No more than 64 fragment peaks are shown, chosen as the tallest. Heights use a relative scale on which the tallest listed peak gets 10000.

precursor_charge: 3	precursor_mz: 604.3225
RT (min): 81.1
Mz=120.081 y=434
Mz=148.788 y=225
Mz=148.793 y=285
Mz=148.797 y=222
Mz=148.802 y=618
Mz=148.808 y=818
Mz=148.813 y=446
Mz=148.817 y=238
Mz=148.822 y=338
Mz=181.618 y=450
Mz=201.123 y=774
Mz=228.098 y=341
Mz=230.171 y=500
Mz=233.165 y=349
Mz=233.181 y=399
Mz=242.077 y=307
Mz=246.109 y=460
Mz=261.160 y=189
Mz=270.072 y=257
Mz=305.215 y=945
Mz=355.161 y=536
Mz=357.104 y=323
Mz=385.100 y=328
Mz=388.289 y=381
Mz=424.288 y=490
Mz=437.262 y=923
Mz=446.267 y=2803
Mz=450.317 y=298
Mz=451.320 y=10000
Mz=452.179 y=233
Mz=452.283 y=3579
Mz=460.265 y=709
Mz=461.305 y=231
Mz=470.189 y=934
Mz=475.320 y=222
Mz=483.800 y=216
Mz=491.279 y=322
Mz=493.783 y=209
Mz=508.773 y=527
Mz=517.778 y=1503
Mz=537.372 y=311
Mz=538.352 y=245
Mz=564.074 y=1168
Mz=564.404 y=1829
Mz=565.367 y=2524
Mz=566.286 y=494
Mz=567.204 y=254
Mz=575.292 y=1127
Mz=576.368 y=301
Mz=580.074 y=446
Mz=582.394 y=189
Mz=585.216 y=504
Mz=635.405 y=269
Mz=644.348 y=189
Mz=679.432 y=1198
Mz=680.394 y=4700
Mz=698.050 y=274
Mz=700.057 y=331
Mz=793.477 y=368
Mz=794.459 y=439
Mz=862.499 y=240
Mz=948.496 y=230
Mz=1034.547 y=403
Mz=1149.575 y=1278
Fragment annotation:
451.320 → y1
564.404 → y2
679.432 → y3
794.459 → y4
566.286 → y7(2+)
452.283 → b1
565.367 → b2
680.394 → b3
793.477 → b4
862.499 → b5-H3PO4
1034.547 → b7-H3PO4
1149.575 → b8-H3PO4
424.288 → a1
537.372 → a2
120.081 → imm. F
305.215 → cleaved tag
Putative IDs: {"[TMTpro]-FIDLS[Phospho]GDDIK[TMTpro]": "confident, 99%"}
Modifications: a TMTpro tag on the N-terminus, phosphorylation on S5 and a TMTpro tag on K10; Formula: C66[13C]14H130N13[15N]4O27P; Monoisotopic mass: 1809.9411 Da; Precursor mass error: +2.5 ppm; Share of listed intensity explained: 55%; Taxon: Mus musculus; Measured neutral mass: 1809.946 Da

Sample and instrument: The specimen is from Mus musculus. Cleavage enzyme: trypsin. Fragment ions were generated by HCD.